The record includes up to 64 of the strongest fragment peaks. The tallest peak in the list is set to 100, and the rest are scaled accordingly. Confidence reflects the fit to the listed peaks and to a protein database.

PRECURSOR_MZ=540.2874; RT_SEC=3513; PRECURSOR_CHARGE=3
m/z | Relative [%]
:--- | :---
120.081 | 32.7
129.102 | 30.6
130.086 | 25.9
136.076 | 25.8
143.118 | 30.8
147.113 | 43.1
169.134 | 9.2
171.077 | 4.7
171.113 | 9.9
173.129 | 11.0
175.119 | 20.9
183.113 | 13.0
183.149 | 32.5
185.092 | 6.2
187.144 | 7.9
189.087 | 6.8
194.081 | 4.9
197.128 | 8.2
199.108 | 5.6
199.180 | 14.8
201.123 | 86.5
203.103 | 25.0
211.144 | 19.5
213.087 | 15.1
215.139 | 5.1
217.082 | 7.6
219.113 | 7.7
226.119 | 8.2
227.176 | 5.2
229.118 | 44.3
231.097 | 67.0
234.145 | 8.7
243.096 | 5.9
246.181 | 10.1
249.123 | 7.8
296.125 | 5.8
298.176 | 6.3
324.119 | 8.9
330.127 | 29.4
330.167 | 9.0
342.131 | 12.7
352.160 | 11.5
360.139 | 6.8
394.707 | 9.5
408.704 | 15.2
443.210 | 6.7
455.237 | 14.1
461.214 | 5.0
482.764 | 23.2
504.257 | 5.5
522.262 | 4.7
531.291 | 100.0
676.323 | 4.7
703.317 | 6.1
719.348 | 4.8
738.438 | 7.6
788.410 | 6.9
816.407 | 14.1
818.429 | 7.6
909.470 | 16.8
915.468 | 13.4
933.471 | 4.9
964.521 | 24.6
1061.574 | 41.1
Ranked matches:
1. VETEVPPEHQNLVK	0.99
Monoisotopic mass: 1617.8362 Da
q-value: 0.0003
Residues whose order the peaks leave open: V1-E2, E4-V5, P7-L12
Peak identities: 147.113: y1, 246.181: y2, 964.521: y8, 482.764: y8++, 1061.574: y9, 531.291: y9++, 229.118: b2, 330.167: b3, 129.102: y1-H2O, 130.086: y1-NH3, 201.123: a2, 342.131: internal-ETE-H2O, 360.139: internal-ETE, 461.214: internal-PPEH, 703.317: internal-PPEHQN, 719.348: internal-PEHQNL

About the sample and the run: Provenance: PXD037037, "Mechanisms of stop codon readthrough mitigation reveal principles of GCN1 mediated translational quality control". Species listed for the study: Caenorhabditis elegans and Homo sapiens. The digest was prepared with trypsin. Instrument used: Q Exactive HF. Fragmentation used: HCD.